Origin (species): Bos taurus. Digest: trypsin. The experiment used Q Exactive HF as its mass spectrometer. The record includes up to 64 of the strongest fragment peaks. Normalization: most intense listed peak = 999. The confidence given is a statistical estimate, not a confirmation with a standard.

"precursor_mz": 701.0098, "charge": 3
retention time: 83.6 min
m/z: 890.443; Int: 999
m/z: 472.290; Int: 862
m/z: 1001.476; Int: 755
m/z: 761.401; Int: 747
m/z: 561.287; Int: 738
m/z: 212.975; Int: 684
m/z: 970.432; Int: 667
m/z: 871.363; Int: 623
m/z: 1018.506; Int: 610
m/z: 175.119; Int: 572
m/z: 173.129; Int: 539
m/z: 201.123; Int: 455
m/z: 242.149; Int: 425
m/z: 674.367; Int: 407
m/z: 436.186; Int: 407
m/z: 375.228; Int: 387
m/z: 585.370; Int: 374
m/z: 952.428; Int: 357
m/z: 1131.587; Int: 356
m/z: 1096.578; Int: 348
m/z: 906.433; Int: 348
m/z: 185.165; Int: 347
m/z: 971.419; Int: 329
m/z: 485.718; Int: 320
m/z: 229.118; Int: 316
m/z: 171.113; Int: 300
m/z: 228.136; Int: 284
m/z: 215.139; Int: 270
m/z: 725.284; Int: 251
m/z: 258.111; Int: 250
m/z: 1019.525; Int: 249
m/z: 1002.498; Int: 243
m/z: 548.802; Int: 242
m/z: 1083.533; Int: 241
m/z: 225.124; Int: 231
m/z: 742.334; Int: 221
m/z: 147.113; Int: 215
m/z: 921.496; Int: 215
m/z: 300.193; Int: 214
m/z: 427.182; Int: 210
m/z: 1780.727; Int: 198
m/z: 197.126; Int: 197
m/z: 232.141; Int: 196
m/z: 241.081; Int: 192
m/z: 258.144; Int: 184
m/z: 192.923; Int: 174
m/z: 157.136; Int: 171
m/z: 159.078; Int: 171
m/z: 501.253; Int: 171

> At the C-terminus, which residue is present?
K, that is, lysine.

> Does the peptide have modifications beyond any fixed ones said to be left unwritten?
Yes, as follows: oxidation on M5.

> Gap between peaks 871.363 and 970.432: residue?
The distance between the peaks is 99.069, which fits the residue mass of valine (V), 99.068.

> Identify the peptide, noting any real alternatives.
ETDHM[Oxidation]LQVLQESLGELDK
Estimated probability: 99%

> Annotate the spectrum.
{"147.11": "y1", "375.23": "y3", "561.29": "y5", "674.37": "y6", "761.40": "y7", "890.44": "y8", "1018.51": "y9", "1131.59": "y10", "871.36": "b7", "436.19": "b7^2+", "970.43": "b8", "485.72": "b8^2+", "1001.48": "y9-NH3", "725.28": "b6-H2O", "427.18": "b7-H2O^2+", "906.43": "b8-CH4SO", "952.43": "b8-H2O", "171.11": "internal-LG", "173.13": "internal-SL-CO", "201.12": "internal-SL", "228.14": "internal-QV", "229.12": "internal-LD", "242.15": "internal-LQ", "258.11": "internal-QE", "258.14": "internal-SLG"}

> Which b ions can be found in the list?
b7 and b8.

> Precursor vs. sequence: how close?
Calculated m/z 701.0088 implies an error of +1.5 ppm.

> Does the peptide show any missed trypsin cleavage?
No missed sites.

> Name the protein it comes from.
Utrophin (UTRN, A0AAA9TJR2), residues 1346 to 1363.